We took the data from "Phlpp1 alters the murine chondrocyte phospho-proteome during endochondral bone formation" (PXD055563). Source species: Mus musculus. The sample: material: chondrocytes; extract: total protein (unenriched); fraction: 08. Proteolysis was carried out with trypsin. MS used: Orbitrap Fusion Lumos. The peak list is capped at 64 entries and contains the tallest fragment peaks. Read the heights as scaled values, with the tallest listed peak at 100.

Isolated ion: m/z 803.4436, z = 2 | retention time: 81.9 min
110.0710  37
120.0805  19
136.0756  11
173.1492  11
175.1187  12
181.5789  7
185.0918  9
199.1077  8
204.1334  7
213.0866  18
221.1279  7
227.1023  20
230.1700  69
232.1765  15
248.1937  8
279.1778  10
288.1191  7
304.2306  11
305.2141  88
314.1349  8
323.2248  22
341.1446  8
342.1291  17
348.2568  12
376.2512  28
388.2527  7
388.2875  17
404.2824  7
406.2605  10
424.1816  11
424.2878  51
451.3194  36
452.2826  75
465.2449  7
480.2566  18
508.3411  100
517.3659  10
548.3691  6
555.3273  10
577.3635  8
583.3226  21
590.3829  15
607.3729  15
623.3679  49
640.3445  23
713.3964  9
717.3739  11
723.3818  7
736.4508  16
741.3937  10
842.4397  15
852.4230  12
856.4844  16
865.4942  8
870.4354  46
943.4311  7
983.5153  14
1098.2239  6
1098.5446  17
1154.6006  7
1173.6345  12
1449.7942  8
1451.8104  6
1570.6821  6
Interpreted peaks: immonium F = 120.0805, internal GTE = 288.1191, intact tag = 305.2141, a1 = 424.2878, y1 = 451.3194, b1 = 452.2826, y2 = 508.3411, a2 = 555.3273, b2 = 583.3226, y3 = 623.3679, b3 = 640.3445, a4 = 713.3964, b4-H2O = 723.3818, y4 = 736.4508, b4 = 741.3937, a5 = 842.4397, b5-H2O = 852.4230, y5 = 865.4942, b5 = 870.4354, b6 = 983.5153, b7 = 1098.5446, y8 = 1154.6006
Candidate: (+304.21)-FMGTELN(+0.98)GK(+304.21) - almost certain, 99%
Formula: C59[13C]14H118N12[15N]4O21S
Theoretical neutral mass: 1604.8729 Da
Matched intensity: 53%
Bond coverage: 8 of 8
Observed mass: 1604.873 Da